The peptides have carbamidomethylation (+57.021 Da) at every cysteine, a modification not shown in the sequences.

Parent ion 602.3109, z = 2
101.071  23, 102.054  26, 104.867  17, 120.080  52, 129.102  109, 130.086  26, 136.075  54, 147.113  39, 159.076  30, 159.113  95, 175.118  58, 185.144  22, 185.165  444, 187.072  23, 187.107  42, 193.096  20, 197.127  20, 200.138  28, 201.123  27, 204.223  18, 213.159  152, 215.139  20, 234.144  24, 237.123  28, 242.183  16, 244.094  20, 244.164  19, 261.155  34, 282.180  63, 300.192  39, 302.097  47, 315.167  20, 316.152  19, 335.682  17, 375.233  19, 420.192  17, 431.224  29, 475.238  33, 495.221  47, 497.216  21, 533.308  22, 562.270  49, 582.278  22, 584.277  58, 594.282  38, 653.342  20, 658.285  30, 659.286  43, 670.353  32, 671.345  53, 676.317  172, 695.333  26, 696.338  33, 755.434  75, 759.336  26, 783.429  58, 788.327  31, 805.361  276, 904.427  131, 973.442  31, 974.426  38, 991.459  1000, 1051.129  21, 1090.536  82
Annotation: 175.118 is y1 +R, 475.238 is y3 +WN, 562.270 is y4 +S, 676.317 is y5 +N, 805.361 is y6 +E, 904.427 is y7 +V, 991.459 is y8 +S, 1090.536 is y9 +V, 213.159 is b2 +LV, 300.192 is b3 +S, 659.286 is y5-NH3, 788.327 is y6-NH3, 973.442 is y8-H2O, 974.426 is y8-NH3, 282.180 is b3-H2O, 185.165 is a2, 159.113 is int VS-CO, 187.107 is int VS, 244.094 is int EN, 316.152 is int SVE, 102.054 is Imm-E
Leading candidate: LVSVENSWNR (99%)
Formula: C52H82N16O17
Precursor mass error: +2.4 ppm
Bonds covered: 8 of 9
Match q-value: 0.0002
Source protein: Small ribosomal subunit protein mS45 (MRPS35, P53292)
Location: 188-197
Neutral mass: 1202.607 Da
Residues the ladder does not order: W8-N9

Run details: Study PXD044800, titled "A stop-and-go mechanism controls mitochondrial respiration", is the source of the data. Biological source: Saccharomyces cerevisiae. Sample details: material: mitochondria. Proteolytic enzyme: trypsin. The measurements were made on Orbitrap Exploris 480.